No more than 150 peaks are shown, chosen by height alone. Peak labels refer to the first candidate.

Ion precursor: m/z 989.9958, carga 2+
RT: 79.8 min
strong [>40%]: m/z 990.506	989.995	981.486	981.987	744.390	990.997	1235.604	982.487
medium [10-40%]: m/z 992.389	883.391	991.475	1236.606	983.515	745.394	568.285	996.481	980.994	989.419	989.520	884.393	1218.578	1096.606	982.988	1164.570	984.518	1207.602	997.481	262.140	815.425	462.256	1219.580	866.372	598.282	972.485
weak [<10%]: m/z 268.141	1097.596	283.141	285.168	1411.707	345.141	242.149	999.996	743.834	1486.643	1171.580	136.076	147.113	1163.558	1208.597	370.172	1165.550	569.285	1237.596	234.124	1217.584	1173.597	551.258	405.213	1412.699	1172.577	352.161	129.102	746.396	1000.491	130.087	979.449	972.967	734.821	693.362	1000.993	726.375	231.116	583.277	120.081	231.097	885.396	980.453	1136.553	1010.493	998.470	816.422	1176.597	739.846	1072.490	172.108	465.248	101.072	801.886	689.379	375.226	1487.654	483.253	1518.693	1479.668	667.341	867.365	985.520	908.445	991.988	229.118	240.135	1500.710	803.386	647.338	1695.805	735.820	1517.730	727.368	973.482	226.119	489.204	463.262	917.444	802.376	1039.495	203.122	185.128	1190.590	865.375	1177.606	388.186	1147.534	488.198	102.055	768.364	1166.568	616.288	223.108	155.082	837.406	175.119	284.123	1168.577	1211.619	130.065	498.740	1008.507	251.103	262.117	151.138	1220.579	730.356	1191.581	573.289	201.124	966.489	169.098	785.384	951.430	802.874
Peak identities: 147.113 (y1 +K) | 262.140 (y2 +D) | 375.226 (y3 +I) | 462.256 (y4 +S) | 647.338 (y6 +GQ) | 744.390 (y7 +P) | 815.425 (y8 +A) | 983.515 (y10 +PA) | 1096.606 (y11 +L) | 1211.619 (y12 +D) | 1411.707 (y14 +AE) | 285.168 (b2 +QR) | 568.285 (b5 +PAD) | 768.364 (b7 +AE) | 883.391 (b8 +D) | 996.481 (b9 +L) | 498.740 (b9 2+) | 1164.570 (b11 +PA) | 1235.604 (b12 +A) | 1517.730 (b15 +PGQ) | 129.102 (y1-H2O) | 130.087 (y1-NH3) | 573.289 (y5-NH3) | 726.375 (y7-H2O) | 727.368 (y7-NH3) | 966.489 (y10-NH3) | 483.253 (y10-H2O 2+) | 917.444 (y18-NH3 2+) | 268.141 (b2-NH3) | 551.258 (b5-NH3) | 865.375 (b8-H2O) | 866.372 (b8-NH3) | 979.449 (b9-NH3) | 1147.534 (b11-NH3) | 1217.584 (b12-H2O) | 1218.578 (b12-NH3) | 1500.710 (b15-NH3) | 101.072 (a1) | 1207.602 (a12) | 980.994 (prec-H2O 2+) | 981.486 (prec-NH3 2+) | 989.995 (prec 2+) | 155.082 (int(PG)) | 169.098 (int(PA)) | 201.124 (int(SI)) | 226.119 (int(APG)) | 229.118 (int(DL)) | 240.135 (int(PAA)) | 283.141 (int(PGQ)) | 284.123 (int(PAD)) | 370.172 (int(PGQS)) | 598.282 (int(PGQSID)) | 102.055 (immonium E) | 463.262 (y4 isotope) | 569.285 (b5 isotope) | 745.394 (y7 isotope) | 746.396 (y7 2nd isotope) | 816.422 (y8 isotope) | 884.393 (b8 isotope) | 885.396 (b8 2nd isotope) | 980.453 (b9-NH3 isotope) | 981.987 (prec-NH3 2+ isotope) | 982.487 (prec-NH3 2+ 2nd isotope) | 982.988 (prec-NH3 2+ 3rd isotope) | 984.518 (y10 isotope) | 985.520 (y10 2nd isotope) | 997.481 (b9 isotope) | 1208.597 (a12 isotope) | 1219.580 (b12-NH3 isotope) | 1220.579 (b12-NH3 2nd isotope) | 1236.606 (b12 isotope) | 1412.699 (y14 isotope)
Proposed peptides:
1. QRPADAEDLPAAPGQSIDK, 99%
Molecular formula: C83H135N25O31 | Precursor mass error: +0.7 ppm | Intensity explained: 63% | Organism: Homo sapiens | Precursor neutral mass: 1977.977 Da

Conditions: The sample was prepared from Homo sapiens. Conditions of this sample: material: cultured cells; method: SILAC triplex (light, medium, heavy), Q Exactive HCD DDA; mixed cell types: embryonic stem cells, embryonic stem cell-derived MSC, bone marrow-derived MSC; extract: nuclear protein fraction; fraction: 1. The peptides come from proteins digested with trypsin. Tandem mass spectra were obtained by HCD.